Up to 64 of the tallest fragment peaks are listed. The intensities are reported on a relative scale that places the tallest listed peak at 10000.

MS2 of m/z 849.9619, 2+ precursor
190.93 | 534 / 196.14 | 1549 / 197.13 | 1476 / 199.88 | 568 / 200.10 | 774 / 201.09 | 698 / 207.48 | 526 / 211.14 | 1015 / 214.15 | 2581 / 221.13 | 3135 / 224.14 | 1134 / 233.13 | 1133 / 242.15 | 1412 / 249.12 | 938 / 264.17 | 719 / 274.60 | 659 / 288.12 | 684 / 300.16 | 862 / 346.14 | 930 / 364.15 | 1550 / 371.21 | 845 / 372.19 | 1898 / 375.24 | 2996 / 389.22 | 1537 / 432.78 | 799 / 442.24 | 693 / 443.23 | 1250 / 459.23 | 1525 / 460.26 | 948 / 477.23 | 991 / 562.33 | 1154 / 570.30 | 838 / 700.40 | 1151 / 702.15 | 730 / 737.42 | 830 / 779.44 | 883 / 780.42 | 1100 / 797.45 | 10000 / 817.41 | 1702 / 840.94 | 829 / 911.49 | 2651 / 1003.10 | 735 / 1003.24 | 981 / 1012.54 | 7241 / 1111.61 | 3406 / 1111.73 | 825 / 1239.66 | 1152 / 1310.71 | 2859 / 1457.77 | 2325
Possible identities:
  QLFAQVTNPPIDSIR	0.99
Mods: none | Formula: C76H123N21O23 | Calculated mass: 1697.9101 Da | Explained intensity: 64% | Bond coverage: 9 of 14 | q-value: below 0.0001 | Protein: Glutamate synthase [NADPH] large chain (gltB, Q8KFC6) | Protein's organism: Chlorobaculum tepidum | Residues the ladder does not order: Q1-L2, P10-D12, S13-R15
Fragment ions:
200.10 → int(AQ)
211.14 → int(PI)
214.15 → a2
224.14 → b2-H2O
242.15 → b2
371.21 → b3-H2O
372.19 → b3-NH3
375.24 → y3
389.22 → b3
442.24 → b4-H2O
443.23 → b4-NH3
460.26 → b4
570.30 → b5-H2O
700.40 → y6
779.44 → y7-H2O
780.42 → y7-NH3
797.45 → y7
911.49 → y8
1012.54 → y9
1111.61 → y10
1310.71 → y12
1457.77 → y13

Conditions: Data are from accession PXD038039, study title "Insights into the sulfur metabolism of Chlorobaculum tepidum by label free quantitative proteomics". The biological material was derived from Chlorobaculum tepidum TLS. Sample details: material: whole cell lysate; time: 40 hours post incubation. Digest: trypsin. Ion dissociation was performed by HCD.